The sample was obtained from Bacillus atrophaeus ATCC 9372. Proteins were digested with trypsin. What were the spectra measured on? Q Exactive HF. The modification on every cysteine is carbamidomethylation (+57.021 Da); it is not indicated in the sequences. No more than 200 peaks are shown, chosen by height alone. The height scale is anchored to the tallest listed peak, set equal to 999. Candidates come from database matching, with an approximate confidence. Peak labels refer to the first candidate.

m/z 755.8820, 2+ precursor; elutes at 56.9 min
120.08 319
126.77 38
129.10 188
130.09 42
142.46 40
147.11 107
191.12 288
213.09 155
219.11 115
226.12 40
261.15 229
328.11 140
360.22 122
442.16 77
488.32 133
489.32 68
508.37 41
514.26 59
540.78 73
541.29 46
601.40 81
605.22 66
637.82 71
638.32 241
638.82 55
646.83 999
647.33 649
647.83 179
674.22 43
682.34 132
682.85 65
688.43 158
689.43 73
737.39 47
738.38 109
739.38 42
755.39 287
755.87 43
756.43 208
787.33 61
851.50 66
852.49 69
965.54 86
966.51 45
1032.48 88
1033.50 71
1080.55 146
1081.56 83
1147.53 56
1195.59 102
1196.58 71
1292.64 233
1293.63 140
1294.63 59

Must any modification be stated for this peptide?
No.

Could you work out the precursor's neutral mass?
Multiplying (m/z − 1.00728) by 2 gives a neutral mass of 1509.749 Da.

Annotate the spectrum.
120.08 (imm(F)) | 129.10 (y1-18) | 130.09 (y1-17) | 147.11 (y1) | 191.12 (a2) | 213.09 (internal PD) | 219.11 (b2) | 261.15 (y2) | 328.11 (internal PDD) | 360.22 (y3) | 442.16 (internal PDDN) | 488.32 (y4) | 489.32 (y4 isotope) | 540.78 (y9^2+) | 601.40 (y5) | 605.22 (internal PDDNY) | 637.82 (y11-18^2+) | 638.32 (y11-17^2+) | 638.82 (y11-17^2+ isotope) | 646.83 (y11^2+) | 647.33 (y11^2+ isotope) | 647.83 (y11^2+ 2nd isotope) | 682.34 (y12^2+) | 682.85 (y12^2+ isotope) | 688.43 (y6) | 851.50 (y7) | 965.54 (y8) | 1080.55 (y9) | 1081.56 (y9 isotope) | 1195.59 (y10) | 1292.64 (y11)

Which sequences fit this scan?
- FAPDDNYSIKVNK - near certain, 99%

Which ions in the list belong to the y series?
y1, y2, y3, y4, y5, y6, y7, y8, y9, y10, y11 and y12.

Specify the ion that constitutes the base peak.
m/z 646.83 corresponds to y11^2+, i.e. the last 11 residues (PDDNYSIKVNK), charge 2+.